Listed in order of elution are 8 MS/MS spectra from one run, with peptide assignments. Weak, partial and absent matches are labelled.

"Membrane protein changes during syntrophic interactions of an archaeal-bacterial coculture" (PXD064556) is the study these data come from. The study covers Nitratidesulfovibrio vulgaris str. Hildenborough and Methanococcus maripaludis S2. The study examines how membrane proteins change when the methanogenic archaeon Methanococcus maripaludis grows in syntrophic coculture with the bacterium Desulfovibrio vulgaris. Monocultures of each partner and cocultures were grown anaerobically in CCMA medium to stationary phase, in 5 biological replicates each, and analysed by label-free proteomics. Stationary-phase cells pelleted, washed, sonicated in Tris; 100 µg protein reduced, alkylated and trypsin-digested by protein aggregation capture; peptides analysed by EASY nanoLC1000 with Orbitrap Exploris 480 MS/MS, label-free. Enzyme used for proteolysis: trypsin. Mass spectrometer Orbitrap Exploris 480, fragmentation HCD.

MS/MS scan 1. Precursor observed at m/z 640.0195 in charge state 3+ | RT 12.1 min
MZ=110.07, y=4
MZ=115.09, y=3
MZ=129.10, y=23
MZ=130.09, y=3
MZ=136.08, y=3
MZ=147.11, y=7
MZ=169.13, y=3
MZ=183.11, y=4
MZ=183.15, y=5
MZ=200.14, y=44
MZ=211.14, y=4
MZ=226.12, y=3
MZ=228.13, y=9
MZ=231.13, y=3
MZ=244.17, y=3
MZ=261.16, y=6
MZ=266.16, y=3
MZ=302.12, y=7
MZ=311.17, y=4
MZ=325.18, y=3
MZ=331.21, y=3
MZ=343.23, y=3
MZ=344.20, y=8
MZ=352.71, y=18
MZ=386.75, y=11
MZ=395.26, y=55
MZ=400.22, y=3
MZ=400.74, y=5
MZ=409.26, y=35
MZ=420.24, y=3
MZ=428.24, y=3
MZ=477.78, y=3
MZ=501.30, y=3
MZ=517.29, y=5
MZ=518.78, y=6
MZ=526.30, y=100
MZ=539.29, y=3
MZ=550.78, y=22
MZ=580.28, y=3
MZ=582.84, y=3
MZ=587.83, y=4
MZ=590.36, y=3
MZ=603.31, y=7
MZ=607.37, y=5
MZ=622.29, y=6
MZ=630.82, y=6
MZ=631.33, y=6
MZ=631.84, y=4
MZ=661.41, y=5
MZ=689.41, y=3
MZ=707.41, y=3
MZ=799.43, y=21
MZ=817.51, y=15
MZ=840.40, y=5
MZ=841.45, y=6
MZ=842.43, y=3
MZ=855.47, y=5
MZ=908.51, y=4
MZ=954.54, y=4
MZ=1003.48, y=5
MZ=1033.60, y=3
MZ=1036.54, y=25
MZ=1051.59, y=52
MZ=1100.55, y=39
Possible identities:
  KHKVNPIPGM(ox)PVNIDNK as its M+1 isotope [probable, 95%]
Modified residues: oxidation on M10; Elemental formula: C84H141N25O24S; Share of listed intensity explained: 41%; Cleavages seen: 9 of 16; Organism: Methanococcus maripaludis; Neutral mass: 1917.037 Da (M+1 peak)
What each peak is: 110.07 (H immonium), 129.10 (y1-H2O), 130.09 (y1-NH3), 147.11 (y1), 261.16 (y2), 266.16 (b2), 302.12 (internal-PGM(ox)), 311.17 (internal-VNP), 344.20 (b6-NH3^2), 352.71 (b6^2), 400.22 (y7^2), 400.74 (b7-NH3^2), 409.26 (b7^2), 477.78 (b9-NH3^2), 518.78 (y10-CH4SO^2), 539.29 (internal-PVNID), 550.78 (y10^2), 603.31 (y5), 607.37 (b5), 799.43 (y7), 817.51 (b7), 1003.48 (y9), 1036.54 (y10-CH4SO), 1100.55 (y10)

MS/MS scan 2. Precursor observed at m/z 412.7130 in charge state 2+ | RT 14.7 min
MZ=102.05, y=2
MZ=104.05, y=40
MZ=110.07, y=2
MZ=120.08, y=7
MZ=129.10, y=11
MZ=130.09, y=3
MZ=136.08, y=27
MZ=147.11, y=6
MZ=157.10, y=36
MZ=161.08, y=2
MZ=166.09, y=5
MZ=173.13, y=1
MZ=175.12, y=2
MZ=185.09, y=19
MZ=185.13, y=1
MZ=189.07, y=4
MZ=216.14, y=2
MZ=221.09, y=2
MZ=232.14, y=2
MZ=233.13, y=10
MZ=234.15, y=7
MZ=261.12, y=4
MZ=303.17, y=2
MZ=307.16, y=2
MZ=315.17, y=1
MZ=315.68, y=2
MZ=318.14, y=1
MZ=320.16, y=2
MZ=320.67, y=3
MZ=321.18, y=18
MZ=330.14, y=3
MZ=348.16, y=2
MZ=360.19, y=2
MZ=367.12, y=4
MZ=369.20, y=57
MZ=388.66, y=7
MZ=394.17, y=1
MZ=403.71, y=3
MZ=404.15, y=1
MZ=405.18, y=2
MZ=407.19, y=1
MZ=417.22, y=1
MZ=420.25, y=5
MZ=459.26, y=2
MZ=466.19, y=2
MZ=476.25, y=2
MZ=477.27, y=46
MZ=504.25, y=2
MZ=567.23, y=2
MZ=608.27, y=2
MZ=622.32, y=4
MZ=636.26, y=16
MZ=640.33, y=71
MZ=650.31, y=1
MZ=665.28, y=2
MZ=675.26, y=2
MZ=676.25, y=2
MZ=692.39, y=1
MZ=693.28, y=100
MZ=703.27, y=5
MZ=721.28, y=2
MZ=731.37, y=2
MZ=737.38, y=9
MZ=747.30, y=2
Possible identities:
  SPYGVSSK [confident, 99%]
Modified residues: none; Elemental formula: C36H57N9O13; Share of listed intensity explained: 61%; Cleavages seen: 7 of 7; Organism: Methanococcus maripaludis; Neutral mass: 823.411 Da
What each peak is: 129.10 (y1-H2O), 130.09 (y1-NH3), 136.08 (Y immonium), 147.11 (y1), 157.10 (a2), 185.09 (b2), 216.14 (y2-H2O), 221.09 (internal-YG), 233.13 (internal-PY-CO), 234.15 (y2), 261.12 (internal-PY), 303.17 (y3-H2O), 318.14 (internal-PYG), 320.16 (a3), 320.67 (y6^2), 321.18 (y3), 330.14 (b3-H2O), 348.16 (b3), 360.19 (y7-H2O^2), 369.20 (y7^2), 403.71 (precursor-H2O^2), 405.18 (b4), 407.19 (internal-YGVS), 417.22 (internal-PYGV), 420.25 (y4), 459.26 (y5-H2O), 477.27 (y5), 504.25 (b5), 622.32 (y6-H2O), 640.33 (y6), 737.38 (y7)

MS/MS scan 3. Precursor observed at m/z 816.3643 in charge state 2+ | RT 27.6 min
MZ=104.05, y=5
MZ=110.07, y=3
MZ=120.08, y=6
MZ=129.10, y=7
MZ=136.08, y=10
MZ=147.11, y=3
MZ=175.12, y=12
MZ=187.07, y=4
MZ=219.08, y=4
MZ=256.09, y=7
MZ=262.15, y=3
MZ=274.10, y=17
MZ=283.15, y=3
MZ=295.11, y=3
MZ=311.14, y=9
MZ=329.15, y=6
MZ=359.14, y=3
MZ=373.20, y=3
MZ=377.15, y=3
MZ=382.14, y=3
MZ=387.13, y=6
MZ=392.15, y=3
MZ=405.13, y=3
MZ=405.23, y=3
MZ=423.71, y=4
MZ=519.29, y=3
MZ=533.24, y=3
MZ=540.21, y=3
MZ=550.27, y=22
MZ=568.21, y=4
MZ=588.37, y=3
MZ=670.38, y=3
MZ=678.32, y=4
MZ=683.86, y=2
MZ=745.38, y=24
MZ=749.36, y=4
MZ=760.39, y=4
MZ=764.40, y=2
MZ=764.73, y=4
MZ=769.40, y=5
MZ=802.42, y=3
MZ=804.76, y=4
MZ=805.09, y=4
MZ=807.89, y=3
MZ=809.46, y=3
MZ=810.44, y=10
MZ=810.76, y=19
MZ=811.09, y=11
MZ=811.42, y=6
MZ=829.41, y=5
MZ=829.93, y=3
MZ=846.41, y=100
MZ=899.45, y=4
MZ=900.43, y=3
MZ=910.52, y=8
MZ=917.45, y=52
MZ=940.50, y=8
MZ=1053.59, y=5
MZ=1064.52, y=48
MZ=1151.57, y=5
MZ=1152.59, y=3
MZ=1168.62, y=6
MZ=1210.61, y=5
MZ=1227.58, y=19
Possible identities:
  ADSMYFAPAQPYDR [confident, 99%]
Modified residues: none; Elemental formula: C73H102N18O23S; Share of listed intensity explained: 63%; Cleavages seen: 10 of 13; Organism: Methanococcus maripaludis; Neutral mass: 1630.714 Da
What each peak is: 104.05 (M immonium), 120.08 (F immonium), 136.08 (Y immonium), 175.12 (y1), 187.07 (b2), 219.08 (internal-SM), 256.09 (b3-H2O), 274.10 (b3), 283.15 (internal-YF-CO), 295.11 (internal-MY), 311.14 (internal-YF), 382.14 (internal-SMY), 387.13 (b4-H2O), 423.71 (y7^2), 533.24 (y4-NH3), 550.27 (y4), 568.21 (b5), 678.32 (y5), 749.36 (y6), 846.41 (y7), 899.45 (y8-H2O), 900.43 (y8-NH3), 917.45 (y8), 1064.52 (y9), 1227.58 (y10)

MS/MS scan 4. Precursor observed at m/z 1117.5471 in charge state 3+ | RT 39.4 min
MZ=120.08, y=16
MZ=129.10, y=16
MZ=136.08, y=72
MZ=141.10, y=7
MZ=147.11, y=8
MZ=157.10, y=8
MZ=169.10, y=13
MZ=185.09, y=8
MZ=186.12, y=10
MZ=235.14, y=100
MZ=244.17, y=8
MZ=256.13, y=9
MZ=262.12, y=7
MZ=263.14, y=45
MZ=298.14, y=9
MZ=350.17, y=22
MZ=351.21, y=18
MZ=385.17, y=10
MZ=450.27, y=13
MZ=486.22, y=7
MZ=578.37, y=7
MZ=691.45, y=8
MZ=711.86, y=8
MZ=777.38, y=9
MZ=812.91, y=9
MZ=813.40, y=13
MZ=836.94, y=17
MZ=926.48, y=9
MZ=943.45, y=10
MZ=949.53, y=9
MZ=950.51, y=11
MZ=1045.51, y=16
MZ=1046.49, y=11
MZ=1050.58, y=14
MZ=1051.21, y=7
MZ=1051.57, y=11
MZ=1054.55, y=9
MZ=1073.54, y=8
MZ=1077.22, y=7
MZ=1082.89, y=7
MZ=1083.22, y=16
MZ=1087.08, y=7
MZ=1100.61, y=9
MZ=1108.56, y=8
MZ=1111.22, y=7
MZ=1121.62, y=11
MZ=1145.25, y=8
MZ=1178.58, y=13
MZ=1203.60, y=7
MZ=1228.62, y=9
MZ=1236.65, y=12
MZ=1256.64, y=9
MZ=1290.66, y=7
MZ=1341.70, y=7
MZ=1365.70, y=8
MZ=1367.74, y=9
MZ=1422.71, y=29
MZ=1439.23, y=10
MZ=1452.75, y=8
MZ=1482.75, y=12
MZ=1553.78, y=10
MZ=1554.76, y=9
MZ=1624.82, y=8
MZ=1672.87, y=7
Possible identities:
  EISGRLEEMPGEEGYPAYLSSKLAQFYER as its M+1 isotope [probable, 90%]
Modified residues: none; Elemental formula: C149H225N37O49S; Share of listed intensity explained: 27%; Cleavages seen: 7 of 28; Organism: Methanococcus maripaludis; Neutral mass: 3349.619 Da (M+1 peak)
What each peak is: 120.08 (F immonium), 136.08 (Y immonium), 263.14 (b5-H2O^2), 813.40 (y6), 836.94 (y14^2), 926.48 (y7), 1045.51 (b9), 1054.55 (y8), 1111.22 (precursor-H2O^3), 1228.62 (y10), 1341.70 (y11), 1672.87 (y14)

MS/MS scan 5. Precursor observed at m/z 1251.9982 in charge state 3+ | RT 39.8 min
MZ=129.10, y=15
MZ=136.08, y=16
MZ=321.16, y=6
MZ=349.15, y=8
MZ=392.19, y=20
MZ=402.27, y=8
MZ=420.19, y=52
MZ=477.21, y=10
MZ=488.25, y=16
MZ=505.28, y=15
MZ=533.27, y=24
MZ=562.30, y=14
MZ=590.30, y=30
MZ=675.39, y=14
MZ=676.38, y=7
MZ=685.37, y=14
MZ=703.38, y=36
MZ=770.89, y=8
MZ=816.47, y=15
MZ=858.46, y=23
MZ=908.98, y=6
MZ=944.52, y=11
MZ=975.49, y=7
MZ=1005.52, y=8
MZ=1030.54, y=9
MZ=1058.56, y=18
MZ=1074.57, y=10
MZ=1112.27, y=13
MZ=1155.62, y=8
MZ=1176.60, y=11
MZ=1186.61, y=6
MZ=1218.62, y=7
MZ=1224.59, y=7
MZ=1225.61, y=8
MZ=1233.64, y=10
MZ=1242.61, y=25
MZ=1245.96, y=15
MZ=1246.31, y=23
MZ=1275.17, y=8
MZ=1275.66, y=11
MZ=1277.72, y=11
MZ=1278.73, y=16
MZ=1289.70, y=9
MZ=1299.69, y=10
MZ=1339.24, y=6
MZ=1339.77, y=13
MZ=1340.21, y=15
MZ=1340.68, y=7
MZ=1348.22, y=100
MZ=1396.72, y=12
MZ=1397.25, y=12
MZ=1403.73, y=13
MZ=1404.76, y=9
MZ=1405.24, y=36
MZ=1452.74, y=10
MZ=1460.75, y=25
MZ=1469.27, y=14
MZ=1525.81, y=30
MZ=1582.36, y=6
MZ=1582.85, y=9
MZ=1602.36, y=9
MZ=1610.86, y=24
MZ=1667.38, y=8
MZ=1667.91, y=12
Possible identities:
  GGAYAIGILQNPPEALKSGVLYHNLGNFPTEEAAIK as its M+1 isotope [confident, 99%]
Modified residues: none; Elemental formula: C171H266N44O51; Share of listed intensity explained: 70%; Cleavages seen: 19 of 35; Organism: Methanococcus maripaludis; Neutral mass: 3752.973 Da (M+1 peak)
What each peak is: 129.10 (y1-H2O), 136.08 (Y immonium), 321.16 (a4), 349.15 (b4), 392.19 (a5), 402.27 (y4), 420.19 (b5), 505.28 (a6), 533.27 (b6), 562.30 (a7), 590.30 (b7), 675.39 (a8), 685.37 (b8-H2O), 703.38 (b8), 770.89 (y14^2), 816.47 (b9), 858.46 (y8), 908.98 (y16^2), 944.52 (b10), 1005.52 (y9), 1030.54 (y19^2), 1058.56 (b11), 1155.62 (b12), 1176.60 (y11), 1289.70 (y12), 1299.69 (y24^2), 1348.22 (y25^2), 1396.72 (y26-NH3^2), 1403.73 (y13), 1405.24 (y26^2), 1452.74 (b15), 1460.75 (y27-NH3^2), 1469.27 (y27^2), 1525.81 (y28^2), 1582.36 (y29^2), 1602.36 (y30-NH3^2), 1610.86 (y30^2), 1667.38 (y31^2)

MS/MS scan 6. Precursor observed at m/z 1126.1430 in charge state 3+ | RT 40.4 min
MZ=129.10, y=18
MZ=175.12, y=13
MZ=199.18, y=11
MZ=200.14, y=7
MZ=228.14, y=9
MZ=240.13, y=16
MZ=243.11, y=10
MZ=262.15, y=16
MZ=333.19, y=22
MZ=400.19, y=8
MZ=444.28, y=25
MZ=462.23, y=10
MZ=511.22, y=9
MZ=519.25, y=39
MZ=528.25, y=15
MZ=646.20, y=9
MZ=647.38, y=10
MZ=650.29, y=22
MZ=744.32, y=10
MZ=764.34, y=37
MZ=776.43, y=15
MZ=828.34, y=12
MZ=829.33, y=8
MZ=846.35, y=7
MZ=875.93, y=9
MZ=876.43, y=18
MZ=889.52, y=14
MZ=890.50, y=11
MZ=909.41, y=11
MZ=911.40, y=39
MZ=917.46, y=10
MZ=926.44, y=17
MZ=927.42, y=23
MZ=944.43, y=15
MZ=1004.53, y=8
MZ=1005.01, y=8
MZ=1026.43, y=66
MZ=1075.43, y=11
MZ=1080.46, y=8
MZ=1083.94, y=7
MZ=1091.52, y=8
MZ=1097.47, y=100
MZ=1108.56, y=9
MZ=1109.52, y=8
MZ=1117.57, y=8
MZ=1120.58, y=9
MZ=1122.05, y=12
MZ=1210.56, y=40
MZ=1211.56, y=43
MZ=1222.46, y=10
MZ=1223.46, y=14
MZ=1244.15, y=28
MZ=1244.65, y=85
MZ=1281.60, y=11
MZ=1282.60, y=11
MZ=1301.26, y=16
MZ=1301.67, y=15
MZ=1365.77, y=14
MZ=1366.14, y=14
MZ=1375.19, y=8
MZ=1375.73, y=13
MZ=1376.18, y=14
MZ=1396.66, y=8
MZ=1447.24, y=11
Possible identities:
  GDLNQSETVFDN(deam)SIDDDDNALADFNMGEASR [possible, 55%]
  GDLNQSETVFDNSIDDDDN(deam)ALADFNMGEASR [unlikely, 30%]
Organism: Methanococcus maripaludis; Neutral mass: 3375.407 Da
What each peak is under the best match: 175.12 (y1), 200.14 (internal-LN-CO), 228.14 (internal-LN), 243.11 (internal-NQ), 262.15 (y2), 333.19 (y3), 400.19 (b4), 462.23 (y4), 511.22 (b5-NH3), 519.25 (y5), 528.25 (b5), 650.29 (y6), 744.32 (b7), 764.34 (y7), 828.34 (b8-NH3), 911.40 (y8), 926.44 (b9-H2O), 927.42 (b9-NH3), 944.43 (b9), 1026.43 (y9), 1080.46 (y10-NH3), 1091.52 (b10), 1097.47 (y10), 1210.56 (y11), 1211.56 (y11 13C), 1281.60 (y12), 1282.60 (y12 13C)

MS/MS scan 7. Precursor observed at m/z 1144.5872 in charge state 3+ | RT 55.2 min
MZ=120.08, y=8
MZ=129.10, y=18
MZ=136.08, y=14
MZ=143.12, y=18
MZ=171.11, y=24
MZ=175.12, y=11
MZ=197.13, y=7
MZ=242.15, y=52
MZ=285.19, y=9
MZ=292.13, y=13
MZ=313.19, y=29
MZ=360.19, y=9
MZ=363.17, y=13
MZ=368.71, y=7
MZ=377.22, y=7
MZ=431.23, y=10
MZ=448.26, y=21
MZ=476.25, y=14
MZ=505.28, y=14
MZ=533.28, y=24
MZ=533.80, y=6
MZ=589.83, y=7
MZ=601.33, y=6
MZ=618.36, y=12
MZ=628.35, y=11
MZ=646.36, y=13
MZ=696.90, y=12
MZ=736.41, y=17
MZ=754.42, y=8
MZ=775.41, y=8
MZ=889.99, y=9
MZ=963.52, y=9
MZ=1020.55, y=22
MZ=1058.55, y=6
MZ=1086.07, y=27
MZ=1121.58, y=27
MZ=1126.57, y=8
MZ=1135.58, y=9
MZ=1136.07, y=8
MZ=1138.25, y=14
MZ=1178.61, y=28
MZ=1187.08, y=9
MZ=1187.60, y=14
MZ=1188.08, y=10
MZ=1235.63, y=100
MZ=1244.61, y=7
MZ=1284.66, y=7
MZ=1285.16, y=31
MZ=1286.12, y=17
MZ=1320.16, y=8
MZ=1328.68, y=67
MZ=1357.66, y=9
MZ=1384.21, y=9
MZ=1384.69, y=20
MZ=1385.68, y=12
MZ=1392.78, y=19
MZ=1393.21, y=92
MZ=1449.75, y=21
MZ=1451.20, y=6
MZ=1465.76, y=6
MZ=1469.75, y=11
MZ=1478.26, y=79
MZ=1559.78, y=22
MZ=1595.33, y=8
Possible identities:
  GLAAYGIESVNNAMNFSAIDTLLLTDEYLRR as its M+1 isotope [possible, 50%]
  GLAAYGLESVNNAMNFSAIDTLLLTDEYLRR as its M+1 isotope [possible, 50%]
The sequence fits with Ile and with Leu.
Neutral mass: 3430.740 Da (M+1 peak)
What each peak is under the best match: 120.08 (F immonium), 136.08 (Y immonium), 143.12 (a2), 171.11 (b2), 175.12 (y1), 242.15 (b3), 285.19 (a4), 292.13 (internal-AYG), 313.19 (b4), 360.19 (y5-NH3^2), 363.17 (internal-AAYG), 368.71 (y5^2), 448.26 (a5), 476.25 (b5), 505.28 (a6), 533.28 (b6), 589.83 (y9^2), 618.36 (a7), 628.35 (b7-H2O), 646.36 (b7), 696.90 (y11^2), 736.41 (y5), 754.42 (y12^2), 775.41 (b8), 889.99 (y15^2), 963.52 (y16^2), 1020.55 (y17^2), 1086.07 (y18^2), 1121.58 (y19^2), 1138.25 (precursor-H2O^3), 1178.61 (y20^2), 1235.63 (y21^2), 1285.16 (y22^2), 1320.16 (y23-NH3^2), 1328.68 (y23^2), 1384.21 (y24-H2O^2), 1384.69 (y24-NH3^2), 1392.78 (y11), 1393.21 (y24^2), 1449.75 (y25^2), 1469.75 (y26-NH3^2), 1478.26 (y26^2), 1559.78 (y27^2)

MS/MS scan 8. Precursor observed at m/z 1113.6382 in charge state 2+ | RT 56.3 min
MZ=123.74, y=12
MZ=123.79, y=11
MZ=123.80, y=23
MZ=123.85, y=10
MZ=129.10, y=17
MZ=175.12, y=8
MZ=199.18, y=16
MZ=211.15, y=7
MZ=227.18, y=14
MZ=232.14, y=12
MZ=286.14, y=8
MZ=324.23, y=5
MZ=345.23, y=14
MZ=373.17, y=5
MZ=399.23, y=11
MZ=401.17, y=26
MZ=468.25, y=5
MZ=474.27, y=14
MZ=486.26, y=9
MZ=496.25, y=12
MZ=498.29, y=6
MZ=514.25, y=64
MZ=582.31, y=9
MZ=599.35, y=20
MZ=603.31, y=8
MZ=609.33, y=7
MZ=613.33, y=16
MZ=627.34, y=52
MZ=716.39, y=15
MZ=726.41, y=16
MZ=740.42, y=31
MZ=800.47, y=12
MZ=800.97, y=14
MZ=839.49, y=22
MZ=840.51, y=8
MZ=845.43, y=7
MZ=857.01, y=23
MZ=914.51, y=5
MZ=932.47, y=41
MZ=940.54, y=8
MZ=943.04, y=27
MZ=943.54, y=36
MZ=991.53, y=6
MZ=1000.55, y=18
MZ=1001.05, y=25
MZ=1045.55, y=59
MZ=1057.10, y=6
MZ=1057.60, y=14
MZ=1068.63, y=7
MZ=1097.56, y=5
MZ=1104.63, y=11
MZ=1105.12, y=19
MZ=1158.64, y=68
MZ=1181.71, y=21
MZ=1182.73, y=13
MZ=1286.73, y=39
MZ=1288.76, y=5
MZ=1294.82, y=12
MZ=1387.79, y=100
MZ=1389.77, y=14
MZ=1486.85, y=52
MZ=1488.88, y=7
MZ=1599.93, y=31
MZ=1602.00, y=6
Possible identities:
  VEIGDILLDRPQVFLVLHK with a sodium ion in place of a proton (+21.982 Da); the site is not settled [possible, 40%]
Neutral mass: 2225.262 Da
What each peak is: 129.10 (y1-H2O), 399.23 (b4), 486.26 (a5), 496.25 (b5-H2O), 514.25 (b5), 609.33 (b6-H2O), 613.33 (b11-H2O^2), 627.34 (b6), 740.42 (b7), 800.47 (y13^2), 800.97 (y13^2 13C), 857.01 (y14^2), 943.04 (y16^2), 943.54 (y16^2 13C), 1104.63 (precursor-H2O^2), 1105.12 (precursor-NH3^2), 1486.85 (y12), 1599.93 (y13)